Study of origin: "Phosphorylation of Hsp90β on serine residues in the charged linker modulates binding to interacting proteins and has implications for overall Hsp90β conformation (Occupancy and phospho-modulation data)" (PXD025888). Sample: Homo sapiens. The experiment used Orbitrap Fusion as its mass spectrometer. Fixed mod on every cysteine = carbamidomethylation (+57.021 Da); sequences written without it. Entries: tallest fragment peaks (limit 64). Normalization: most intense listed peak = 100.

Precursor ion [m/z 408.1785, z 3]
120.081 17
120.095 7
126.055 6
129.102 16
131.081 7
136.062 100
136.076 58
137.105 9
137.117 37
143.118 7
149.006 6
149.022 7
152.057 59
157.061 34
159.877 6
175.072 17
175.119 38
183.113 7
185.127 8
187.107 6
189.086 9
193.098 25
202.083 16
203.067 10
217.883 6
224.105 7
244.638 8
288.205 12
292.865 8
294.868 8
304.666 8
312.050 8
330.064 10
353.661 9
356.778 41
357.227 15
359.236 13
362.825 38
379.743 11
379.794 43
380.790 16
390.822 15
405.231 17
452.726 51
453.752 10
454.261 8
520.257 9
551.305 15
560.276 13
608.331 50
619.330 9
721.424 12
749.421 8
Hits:
  SDSNLGGHS[Phospho]IR: very high
Mods: phosphorylation on S9; Chemical formula: C45H76N17O21P; Monoisotopic mass: 1221.5139 Da; Error: -0.2 ppm; Share of listed intensity explained: 19%; Bond coverage: 4 of 10; Source protein: Zinc finger protein 638 (ZNF638, Q14966); Protein positions: 628-638; Order taken from the database: S1-D2, S3-L5, G6-S9
Ion assignments:
120.081 17 none
120.095 7 none
126.055 6 none
129.102 16 none
131.081 7 none
136.062 100 none
136.076 58 none
137.105 9 none
137.117 37 none
143.118 7 none
149.006 6 none
149.022 7 none
152.057 59 none
157.061 34 none
159.877 6 none
175.072 17 a2
175.119 38 y1
183.113 7 none
185.127 8 none
187.107 6 none
189.086 9 none
193.098 25 none
202.083 16 none
203.067 10 b2
217.883 6 none
224.105 7 none
244.638 8 none
288.205 12 y2
292.865 8 none
294.868 8 none
304.666 8 y6-H3PO4++
312.050 8 none
330.064 10 none
353.661 9 y6++
356.778 41 none
357.227 15 y3-H3PO4
359.236 13 none
362.825 38 none
379.743 11 none
379.794 43 none
380.790 16 none
390.822 15 none
405.231 17 none
452.726 51 none
453.752 10 none
454.261 8 none
520.257 9 none
551.305 15 y5-H3PO4
560.276 13 none
608.331 50 y6-H3PO4
619.330 9 none
721.424 12 y7-H3PO4
749.421 8 none